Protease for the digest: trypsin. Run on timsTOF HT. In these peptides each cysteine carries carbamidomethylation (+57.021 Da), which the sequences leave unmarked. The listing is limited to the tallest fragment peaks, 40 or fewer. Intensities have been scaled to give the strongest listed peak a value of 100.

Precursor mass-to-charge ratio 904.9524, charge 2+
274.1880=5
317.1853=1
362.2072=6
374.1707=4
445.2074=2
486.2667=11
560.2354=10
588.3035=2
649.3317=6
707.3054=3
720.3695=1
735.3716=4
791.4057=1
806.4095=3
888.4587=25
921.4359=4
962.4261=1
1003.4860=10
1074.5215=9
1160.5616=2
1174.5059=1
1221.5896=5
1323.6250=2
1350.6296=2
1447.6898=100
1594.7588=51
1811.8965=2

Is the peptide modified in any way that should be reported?
No modifications to list.

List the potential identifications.
TLFPEFADPAAYPDVR
Match confidence: 0.99
Competing matches: nothing close

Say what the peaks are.
274.1880 [y(2)]; 362.2072 [b(3)]; 374.1707 [int(FPE)]; 445.2074 [int(PEFA)]; 486.2667 [y(4)]; 560.2354 [int(PEFAD)]; 588.3035 [b(5)]; 649.3317 [y(5)]; 720.3695 [y(6)]; 735.3716 [b(6)]; 791.4057 [y(7)]; 806.4095 [b(7)]; 888.4587 [y(8)]; 921.4359 [b(8)]; 1003.4860 [y(9)]; 1074.5215 [y(10)]; 1160.5616 [b(11)]; 1221.5896 [y(11)]; 1323.6250 [b(12)]; 1350.6296 [y(12)]; 1447.6898 [y(13)]; 1594.7588 [y(14)]

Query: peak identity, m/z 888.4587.
The signal at m/z 888.4587 corresponds to y(8), namely the last 8 residues (PAAYPDVR), charge 1+.

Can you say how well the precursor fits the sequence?
We calculate m/z 904.9463, so the error is +6.7 ppm.

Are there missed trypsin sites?
Count: 0.

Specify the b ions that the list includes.
b3, b5, b6, b7, b8, b11 and b12.